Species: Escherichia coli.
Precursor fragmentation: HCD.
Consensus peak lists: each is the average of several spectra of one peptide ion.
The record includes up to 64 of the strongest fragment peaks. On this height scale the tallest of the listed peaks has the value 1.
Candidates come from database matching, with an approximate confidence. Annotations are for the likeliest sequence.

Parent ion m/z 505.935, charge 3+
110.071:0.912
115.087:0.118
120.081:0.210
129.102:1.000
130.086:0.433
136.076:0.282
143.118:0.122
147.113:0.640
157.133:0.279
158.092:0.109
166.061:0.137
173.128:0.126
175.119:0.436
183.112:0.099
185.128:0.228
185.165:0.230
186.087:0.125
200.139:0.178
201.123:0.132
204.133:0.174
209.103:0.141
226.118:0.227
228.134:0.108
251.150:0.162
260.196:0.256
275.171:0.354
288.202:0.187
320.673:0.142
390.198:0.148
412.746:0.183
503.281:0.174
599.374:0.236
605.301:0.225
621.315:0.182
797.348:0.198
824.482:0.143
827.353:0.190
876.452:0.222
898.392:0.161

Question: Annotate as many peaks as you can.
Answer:
110.071  Imm-H
129.102  y1-H2O
130.086  y1-NH3
136.076  Imm-Y
147.113  y1
173.128  int(IS-CO)
183.112  int(IS-H2O)
201.123  int(IS)
204.133  y2
209.103  int(AH)
251.150  int(HI)
275.171  y3
320.673  y6++
390.198  y4
503.281  y5
605.301  b5
621.315  b11++
876.452  b8

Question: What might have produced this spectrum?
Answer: YRN[+0.9840]IGISAHIDAGK (secure)

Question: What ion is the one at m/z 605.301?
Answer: At m/z 605.301: b5, corresponding to the first 5 residues (YRNIG), charge 1+.